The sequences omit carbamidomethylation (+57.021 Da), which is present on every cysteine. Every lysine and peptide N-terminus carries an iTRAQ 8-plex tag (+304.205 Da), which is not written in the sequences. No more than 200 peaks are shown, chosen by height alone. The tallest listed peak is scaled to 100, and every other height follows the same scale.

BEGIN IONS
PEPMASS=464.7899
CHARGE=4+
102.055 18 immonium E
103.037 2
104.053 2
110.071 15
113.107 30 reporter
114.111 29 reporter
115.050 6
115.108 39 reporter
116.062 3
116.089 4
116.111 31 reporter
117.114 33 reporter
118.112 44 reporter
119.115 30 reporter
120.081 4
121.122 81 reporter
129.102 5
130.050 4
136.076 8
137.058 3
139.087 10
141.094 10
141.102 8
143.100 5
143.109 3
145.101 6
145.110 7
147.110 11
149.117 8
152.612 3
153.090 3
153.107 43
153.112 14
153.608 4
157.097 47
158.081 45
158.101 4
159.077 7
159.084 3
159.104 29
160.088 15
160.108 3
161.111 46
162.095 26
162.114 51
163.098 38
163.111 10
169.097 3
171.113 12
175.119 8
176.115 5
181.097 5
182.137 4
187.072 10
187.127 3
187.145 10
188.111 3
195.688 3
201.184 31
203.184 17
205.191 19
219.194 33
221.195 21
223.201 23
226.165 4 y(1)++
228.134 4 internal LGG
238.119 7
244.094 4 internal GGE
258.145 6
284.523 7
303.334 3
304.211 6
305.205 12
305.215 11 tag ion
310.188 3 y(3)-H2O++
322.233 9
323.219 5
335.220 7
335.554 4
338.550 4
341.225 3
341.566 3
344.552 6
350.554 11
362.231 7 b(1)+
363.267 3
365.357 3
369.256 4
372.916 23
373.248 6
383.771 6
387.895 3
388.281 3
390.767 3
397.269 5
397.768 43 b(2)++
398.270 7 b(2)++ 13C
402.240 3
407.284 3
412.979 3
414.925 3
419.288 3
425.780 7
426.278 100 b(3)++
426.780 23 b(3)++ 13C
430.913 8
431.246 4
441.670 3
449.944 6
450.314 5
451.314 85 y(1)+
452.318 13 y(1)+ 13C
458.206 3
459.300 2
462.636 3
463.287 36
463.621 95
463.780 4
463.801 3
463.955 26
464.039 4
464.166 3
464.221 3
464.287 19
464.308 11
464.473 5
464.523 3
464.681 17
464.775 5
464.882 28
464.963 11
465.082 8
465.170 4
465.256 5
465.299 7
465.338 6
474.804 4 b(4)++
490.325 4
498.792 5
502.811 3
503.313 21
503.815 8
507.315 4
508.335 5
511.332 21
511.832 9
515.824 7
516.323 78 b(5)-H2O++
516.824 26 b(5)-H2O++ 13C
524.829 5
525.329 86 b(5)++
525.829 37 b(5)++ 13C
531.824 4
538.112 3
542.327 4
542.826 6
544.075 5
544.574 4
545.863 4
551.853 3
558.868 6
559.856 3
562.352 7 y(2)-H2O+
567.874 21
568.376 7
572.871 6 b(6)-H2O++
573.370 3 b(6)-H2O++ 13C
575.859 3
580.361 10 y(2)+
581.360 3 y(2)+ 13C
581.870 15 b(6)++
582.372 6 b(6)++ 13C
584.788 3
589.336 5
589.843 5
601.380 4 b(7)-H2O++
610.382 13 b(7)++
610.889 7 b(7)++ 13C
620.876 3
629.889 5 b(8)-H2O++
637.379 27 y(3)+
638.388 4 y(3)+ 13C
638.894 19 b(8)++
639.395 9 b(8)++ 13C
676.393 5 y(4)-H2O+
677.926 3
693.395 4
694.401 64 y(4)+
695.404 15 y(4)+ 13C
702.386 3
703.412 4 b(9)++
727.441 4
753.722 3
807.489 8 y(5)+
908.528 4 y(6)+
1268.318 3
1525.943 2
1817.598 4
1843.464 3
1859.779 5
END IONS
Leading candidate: GKGPTLGGEK, probability 99%
Chemical formula: C61[13C]21H142N21[15N]3O23; Calculated mass: 1855.1295 Da; Bond coverage: 9 of 9; Residues the ladder does not order: none

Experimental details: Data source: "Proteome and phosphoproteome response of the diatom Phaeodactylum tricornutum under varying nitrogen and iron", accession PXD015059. The sample derives from Phaeodactylum tricornutum. Recorded for this sample: material: cells; fraction: fraction 3. Analysis was carried out on LTQ Orbitrap Velos.